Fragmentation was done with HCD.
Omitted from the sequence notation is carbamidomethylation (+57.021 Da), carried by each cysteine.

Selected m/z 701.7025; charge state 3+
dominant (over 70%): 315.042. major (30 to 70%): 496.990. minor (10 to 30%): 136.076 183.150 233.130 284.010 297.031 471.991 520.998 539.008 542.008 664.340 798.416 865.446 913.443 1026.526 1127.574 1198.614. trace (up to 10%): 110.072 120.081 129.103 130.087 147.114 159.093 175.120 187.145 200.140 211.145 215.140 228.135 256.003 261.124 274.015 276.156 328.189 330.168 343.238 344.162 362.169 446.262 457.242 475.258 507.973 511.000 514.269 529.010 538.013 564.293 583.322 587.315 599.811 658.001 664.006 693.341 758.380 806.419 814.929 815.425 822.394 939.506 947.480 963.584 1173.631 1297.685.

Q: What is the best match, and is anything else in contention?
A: LPYTLSMVATIDSQHGIEK [firm]

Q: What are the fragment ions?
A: 110.072 immonium H | 129.103 y1-H2O | 130.087 y1-NH3 | 136.076 immonium Y | 147.114 y1 | 183.150 a2 | 211.145 b2 | 276.156 y2 | 330.168 int(TID) | 446.262 y4 | 457.242 b4-H2O | 475.258 b4 | 564.293 y10^2+ | 583.322 y5 | 599.811 y11^2+ | 664.006 y18^3+ | 664.340 y18^3+ M+1 | 758.380 y14^2+ | 798.416 y7 | 806.419 b7 | 814.929 y15^2+ | 815.425 y15^2+ M+1 | 865.446 y16^2+ | 913.443 y8 | 1026.526 y9 | 1127.574 y10 | 1198.614 y11 | 1297.685 y12